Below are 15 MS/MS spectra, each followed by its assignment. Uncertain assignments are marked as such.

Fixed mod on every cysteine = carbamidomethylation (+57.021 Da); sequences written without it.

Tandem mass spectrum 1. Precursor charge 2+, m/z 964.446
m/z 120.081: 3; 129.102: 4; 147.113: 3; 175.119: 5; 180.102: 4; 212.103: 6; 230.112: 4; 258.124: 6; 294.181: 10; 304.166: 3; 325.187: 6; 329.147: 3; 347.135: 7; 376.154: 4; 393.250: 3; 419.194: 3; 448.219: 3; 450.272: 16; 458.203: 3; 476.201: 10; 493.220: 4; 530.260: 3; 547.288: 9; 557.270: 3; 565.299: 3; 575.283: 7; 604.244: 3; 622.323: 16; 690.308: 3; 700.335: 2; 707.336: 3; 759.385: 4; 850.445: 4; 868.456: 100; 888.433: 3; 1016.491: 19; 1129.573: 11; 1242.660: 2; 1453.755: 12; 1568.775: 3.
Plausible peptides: unassigned

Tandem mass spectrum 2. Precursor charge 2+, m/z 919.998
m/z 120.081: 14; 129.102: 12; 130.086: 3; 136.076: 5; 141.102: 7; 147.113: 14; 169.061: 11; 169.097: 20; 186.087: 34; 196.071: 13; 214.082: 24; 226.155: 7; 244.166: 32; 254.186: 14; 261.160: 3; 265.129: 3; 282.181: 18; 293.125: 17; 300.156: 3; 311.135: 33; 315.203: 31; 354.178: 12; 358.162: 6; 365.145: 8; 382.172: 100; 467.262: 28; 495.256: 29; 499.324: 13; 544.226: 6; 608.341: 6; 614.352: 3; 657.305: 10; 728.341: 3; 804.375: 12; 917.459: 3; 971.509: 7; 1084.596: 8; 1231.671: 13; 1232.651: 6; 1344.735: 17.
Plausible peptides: no confident match

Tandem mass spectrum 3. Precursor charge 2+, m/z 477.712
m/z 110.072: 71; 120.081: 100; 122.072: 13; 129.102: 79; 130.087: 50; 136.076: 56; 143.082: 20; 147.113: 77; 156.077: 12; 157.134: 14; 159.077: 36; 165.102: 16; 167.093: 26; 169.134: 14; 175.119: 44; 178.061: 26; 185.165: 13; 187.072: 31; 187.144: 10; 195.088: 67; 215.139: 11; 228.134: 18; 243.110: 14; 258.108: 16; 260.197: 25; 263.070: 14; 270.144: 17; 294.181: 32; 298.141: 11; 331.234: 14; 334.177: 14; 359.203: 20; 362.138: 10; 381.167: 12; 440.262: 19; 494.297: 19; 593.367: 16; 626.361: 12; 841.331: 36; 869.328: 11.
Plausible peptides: not identified

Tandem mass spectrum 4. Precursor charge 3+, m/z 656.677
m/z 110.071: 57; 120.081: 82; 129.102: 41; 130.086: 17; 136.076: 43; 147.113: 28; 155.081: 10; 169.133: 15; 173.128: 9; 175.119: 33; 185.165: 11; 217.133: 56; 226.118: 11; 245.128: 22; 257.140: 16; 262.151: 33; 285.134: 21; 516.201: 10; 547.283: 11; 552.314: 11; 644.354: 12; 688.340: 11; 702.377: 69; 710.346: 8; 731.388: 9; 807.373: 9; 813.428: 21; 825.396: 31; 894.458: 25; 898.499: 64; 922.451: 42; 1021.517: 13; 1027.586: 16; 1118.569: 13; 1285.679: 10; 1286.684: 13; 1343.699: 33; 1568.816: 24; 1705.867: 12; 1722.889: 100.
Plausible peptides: not identified

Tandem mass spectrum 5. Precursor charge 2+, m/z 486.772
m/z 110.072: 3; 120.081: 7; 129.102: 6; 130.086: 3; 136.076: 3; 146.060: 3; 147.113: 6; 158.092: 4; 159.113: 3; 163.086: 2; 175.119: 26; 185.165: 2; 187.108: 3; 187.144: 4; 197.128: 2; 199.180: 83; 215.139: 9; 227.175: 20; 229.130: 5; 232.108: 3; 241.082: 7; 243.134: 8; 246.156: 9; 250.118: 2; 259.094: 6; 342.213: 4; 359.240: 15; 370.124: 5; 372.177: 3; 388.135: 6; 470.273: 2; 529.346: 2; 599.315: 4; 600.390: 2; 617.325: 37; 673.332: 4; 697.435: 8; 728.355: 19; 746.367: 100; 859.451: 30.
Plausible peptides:
* LLEEELAR (prob. 95%)
Share of listed intensity explained: 86%
Peaks accounted for: y6 746.367, a2 199.180, y5 617.325, y7 859.451, y1 175.119, b2 227.175, y6-H2O 728.355, y3 359.240, y2 246.156, int(LE-CO) 215.139, int(LE) 243.134, int(EE-H2O) 241.082, int(EE) 259.094, int(EEE) 388.135, y2-NH3 229.130, int(EEE-H2O) 370.124, y1-NH3 158.092, y3-NH3 342.213, y5-H2O 599.315, int(LEE) 372.177, y4-H2O 470.273

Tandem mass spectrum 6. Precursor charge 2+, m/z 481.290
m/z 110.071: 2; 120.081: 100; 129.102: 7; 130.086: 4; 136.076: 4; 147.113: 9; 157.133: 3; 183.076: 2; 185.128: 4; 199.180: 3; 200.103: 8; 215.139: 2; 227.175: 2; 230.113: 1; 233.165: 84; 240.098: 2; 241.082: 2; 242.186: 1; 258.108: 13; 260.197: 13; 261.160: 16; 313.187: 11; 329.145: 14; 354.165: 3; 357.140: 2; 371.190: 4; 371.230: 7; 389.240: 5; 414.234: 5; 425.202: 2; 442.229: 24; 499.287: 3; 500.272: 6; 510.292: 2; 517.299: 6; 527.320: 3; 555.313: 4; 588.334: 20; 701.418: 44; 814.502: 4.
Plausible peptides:
* FILAQEIK (prob. 99%)
Share of listed intensity explained: 93%
Peaks accounted for: imm(F) 120.081, a2 233.165, y6 701.418, int(LAQE) 442.229, y5 588.334, b2 261.160, int(AQE) 329.145, int(QE) 258.108, y2 260.197, int(LAQ) 313.187, y1 147.113, int(AQ) 200.103, y3-H2O 371.230, y1-H2O 129.102, y4-NH3 500.272, y4 517.299, y3 389.240, y7 814.502, y1-NH3 130.086, int(LA) 185.128, int(QEI) 371.190, y4-H2O 499.287, int(LA-CO) 157.133, int(IL-CO) 199.180, int(QE-H2O) 240.098, int(IL) 227.175, y2-H2O 242.186, int(QE-CO) 230.113

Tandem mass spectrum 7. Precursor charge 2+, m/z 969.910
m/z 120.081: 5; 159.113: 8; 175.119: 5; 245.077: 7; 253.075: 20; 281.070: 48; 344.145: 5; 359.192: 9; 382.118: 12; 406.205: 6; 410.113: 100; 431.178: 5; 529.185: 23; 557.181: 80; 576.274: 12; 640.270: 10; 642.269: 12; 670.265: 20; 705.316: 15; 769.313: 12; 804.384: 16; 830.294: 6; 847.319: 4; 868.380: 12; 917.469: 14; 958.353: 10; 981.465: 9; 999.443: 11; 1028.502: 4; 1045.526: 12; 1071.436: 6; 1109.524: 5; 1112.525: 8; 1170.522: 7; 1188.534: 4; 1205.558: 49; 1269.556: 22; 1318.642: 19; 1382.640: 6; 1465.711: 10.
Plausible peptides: unidentified

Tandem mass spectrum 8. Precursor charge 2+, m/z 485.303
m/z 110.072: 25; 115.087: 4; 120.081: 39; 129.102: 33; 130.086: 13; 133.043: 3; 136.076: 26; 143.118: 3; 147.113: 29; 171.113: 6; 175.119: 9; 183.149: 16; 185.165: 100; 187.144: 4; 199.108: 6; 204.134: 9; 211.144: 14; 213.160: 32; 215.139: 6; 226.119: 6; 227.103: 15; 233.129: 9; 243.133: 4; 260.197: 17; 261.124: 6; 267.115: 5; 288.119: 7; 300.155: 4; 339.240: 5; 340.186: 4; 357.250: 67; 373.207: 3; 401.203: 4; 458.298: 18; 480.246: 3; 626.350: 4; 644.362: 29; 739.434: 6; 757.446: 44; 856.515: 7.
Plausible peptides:
* IVIGETPLK (prob. 99%)
Share of listed intensity explained: 72%
Peaks accounted for: a2 185.165, y3 357.250, y7 757.446, y1-H2O 129.102, b2 213.160, y1 147.113, y6 644.362, y4 458.298, y2 260.197, int(PL-CO) 183.149, int(PL) 211.144, y1-NH3 130.086, y8 856.515, int(GET) 288.119, y7-H2O 739.434, int(IG) 171.113, int(TP) 199.108, y3-H2O 339.240, int(IGE) 300.155, int(IGET) 401.203, y6-H2O 626.350, int(IG-CO) 143.118

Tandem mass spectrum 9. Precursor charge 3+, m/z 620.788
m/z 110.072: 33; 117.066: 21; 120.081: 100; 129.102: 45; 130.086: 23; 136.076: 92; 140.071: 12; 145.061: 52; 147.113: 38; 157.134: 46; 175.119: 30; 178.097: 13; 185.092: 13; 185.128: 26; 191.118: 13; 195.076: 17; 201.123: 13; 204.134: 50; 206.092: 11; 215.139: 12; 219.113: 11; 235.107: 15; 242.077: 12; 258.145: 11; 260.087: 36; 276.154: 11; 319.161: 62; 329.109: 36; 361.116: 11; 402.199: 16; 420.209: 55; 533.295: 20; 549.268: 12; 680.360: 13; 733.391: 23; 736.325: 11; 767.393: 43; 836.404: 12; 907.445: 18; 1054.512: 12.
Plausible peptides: no reliable match

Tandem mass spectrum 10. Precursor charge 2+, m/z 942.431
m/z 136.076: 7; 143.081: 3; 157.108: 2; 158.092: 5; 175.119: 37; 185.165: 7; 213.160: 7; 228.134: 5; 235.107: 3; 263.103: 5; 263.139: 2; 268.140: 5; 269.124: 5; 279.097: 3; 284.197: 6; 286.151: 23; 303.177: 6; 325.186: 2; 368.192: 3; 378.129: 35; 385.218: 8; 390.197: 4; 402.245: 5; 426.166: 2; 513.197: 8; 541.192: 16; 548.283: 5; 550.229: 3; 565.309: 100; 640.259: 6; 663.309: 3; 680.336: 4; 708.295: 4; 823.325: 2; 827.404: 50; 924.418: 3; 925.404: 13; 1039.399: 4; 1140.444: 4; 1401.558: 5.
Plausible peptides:
* CVENHGFFRCSSVQR as its M+1 isotope (prob. 45%)
* QDVHSLFSEM(+15.99)ENYLR (prob. 5%)
Different peptides fit this precursor.
Peaks accounted for for the first candidate: y1 175.119, y2-NH3 286.151, y3-NH3 385.218, b5 640.259, y2 303.177, y3 402.245, y1-NH3 158.092, y1-H2O 157.108

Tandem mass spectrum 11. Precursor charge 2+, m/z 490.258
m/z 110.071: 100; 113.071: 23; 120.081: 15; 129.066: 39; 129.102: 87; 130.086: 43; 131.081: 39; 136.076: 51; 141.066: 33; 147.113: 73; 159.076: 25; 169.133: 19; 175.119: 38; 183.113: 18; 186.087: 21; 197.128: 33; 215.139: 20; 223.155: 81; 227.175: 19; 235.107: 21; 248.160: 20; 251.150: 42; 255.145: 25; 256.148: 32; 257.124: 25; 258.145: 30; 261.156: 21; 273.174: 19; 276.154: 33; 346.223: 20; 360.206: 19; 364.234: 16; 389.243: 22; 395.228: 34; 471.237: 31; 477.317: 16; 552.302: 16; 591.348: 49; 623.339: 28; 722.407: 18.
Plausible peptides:
* GTETPVFTK (prob. 90%)
Share of listed intensity explained: 32%
Peaks accounted for: y1-H2O 129.102, y1 147.113, y5 591.348, y1-NH3 130.086, a2 131.081, y3 395.228, b2-H2O 141.066, b2 159.076, y2 248.160, imm(F) 120.081

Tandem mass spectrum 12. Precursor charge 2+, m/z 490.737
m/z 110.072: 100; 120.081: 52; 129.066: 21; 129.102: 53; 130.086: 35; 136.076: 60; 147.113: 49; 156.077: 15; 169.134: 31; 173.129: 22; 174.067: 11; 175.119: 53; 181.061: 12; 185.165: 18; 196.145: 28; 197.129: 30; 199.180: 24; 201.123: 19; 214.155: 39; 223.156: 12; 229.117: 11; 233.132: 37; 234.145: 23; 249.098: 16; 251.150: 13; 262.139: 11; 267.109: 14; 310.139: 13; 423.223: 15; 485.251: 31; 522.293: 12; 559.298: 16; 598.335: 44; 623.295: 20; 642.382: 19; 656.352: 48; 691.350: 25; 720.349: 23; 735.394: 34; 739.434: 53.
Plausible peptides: unknown

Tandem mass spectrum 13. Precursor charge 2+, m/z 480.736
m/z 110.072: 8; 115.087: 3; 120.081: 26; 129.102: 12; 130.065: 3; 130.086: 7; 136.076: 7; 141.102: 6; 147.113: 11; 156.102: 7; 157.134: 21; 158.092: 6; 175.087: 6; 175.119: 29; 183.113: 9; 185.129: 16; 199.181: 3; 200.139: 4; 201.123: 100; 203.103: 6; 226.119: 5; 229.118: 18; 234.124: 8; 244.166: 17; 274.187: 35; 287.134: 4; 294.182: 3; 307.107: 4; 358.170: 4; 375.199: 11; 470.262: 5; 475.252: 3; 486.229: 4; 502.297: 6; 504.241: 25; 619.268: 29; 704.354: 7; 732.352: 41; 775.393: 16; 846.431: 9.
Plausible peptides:
* DILDEAER (prob. 85%)
* DLLDENNK (prob. 5%)
Different peptides fit this precursor.
Share of listed intensity explained: 50%
Peaks accounted for for the first candidate: a2 201.123, y6 732.352, y1 175.119, y5 619.268, y4 504.241, b2 229.118, y3 375.199, y1-NH3 158.092, y3-NH3 358.170, y4-H2O 486.229, y2-NH3 287.134

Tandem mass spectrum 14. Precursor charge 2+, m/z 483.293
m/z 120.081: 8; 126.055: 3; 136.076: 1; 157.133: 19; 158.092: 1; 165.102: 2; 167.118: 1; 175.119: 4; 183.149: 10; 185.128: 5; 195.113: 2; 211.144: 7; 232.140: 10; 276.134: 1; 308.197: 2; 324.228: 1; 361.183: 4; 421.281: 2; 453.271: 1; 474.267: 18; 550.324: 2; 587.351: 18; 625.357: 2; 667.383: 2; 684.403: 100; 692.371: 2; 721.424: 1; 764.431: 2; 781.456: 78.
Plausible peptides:
* AIPPLLEGR (prob. 99%)
Share of listed intensity explained: 94%
Peaks accounted for: y6 684.403, y7 781.456, a2 157.133, y4 474.267, y5 587.351, int(IP-CO) 183.149, y2 232.140, int(IP) 211.144, b2 185.128, y3 361.183, y1 175.119, int(IPP) 308.197, int(PPLLE) 550.324, y7-NH3 764.431, int(PP) 195.113, int(IPPL) 421.281, y6-NH3 667.383, b2-H2O 167.118, int(PLL) 324.228, y1-NH3 158.092, int(PLLE) 453.271

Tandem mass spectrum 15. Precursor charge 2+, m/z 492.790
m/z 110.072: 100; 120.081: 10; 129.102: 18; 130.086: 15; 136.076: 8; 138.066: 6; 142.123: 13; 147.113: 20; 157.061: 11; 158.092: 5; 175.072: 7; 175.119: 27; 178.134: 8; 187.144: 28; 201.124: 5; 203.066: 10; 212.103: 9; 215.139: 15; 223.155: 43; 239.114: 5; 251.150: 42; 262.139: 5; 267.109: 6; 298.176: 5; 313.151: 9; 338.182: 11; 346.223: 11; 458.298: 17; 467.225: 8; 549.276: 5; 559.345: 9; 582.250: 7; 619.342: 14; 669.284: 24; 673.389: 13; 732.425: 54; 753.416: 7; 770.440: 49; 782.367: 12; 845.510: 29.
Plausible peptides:
* ITPNTPTIK (prob. 60%)
* ITPNTPTLK (prob. 35%)
Mass alone cannot separate the I and L versions.
Peaks accounted for for the first candidate: y7 770.440, a2 187.144, y1 147.113, y1-H2O 129.102, y4 458.298, b2 215.139, y1-NH3 130.086, y6 673.389, y5 559.345, int(TPN) 313.151, y7-NH3 753.416

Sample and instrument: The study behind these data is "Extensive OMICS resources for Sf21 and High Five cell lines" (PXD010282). Organisms in this study: Spodoptera frugiperda and Trichoplusia ni. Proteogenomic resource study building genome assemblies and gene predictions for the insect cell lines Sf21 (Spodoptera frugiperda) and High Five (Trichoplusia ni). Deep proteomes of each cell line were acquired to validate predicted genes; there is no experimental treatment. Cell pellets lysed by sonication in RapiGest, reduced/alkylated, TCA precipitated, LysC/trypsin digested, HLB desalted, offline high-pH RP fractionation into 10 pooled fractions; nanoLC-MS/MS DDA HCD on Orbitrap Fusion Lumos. Proteins were subjected to digestion with trypsin. Charge deconvolution was applied to those fragments whose charge was readable.